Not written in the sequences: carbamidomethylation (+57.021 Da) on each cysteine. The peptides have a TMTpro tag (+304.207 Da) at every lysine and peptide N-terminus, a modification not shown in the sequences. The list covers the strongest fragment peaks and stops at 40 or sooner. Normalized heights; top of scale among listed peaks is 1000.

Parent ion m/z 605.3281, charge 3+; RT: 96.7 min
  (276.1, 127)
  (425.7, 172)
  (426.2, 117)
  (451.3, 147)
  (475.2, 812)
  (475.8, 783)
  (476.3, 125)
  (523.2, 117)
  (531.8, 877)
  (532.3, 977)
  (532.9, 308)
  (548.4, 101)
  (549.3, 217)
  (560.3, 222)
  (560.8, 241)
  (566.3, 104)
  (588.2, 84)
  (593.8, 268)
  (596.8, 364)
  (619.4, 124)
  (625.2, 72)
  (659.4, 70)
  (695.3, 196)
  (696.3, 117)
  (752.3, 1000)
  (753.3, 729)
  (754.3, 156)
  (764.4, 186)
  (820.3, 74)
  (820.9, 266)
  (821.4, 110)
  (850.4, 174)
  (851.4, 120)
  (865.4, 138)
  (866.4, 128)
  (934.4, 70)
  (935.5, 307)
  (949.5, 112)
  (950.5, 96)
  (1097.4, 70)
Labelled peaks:
425.7  b5++
451.3  y3
475.2  b6++
532.3  b7++
549.3  y4-NH3
560.3  b8++
566.3  y4
625.2  b9++
695.3  y5
752.3  y6
820.9  b12++
850.4  b5
851.4  b5 iso1
865.4  y7
949.5  b6
Assignment: ATMLEVLGEDYIR
Probability correct: 0.99
Modifications: only the fixed ones | Share of listed intensity explained: 45% | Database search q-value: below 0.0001

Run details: Sampled organism(s): Streptomyces formicae. Conditions of this sample: material: whole-cell biomass; medium: SFM agar; time: 5 days growth. Cleavage enzyme: trypsin. MS/MS on Orbitrap Eclipse, fragmentation by CID. The fragment scans are low resolution (about ±0.5 m/z).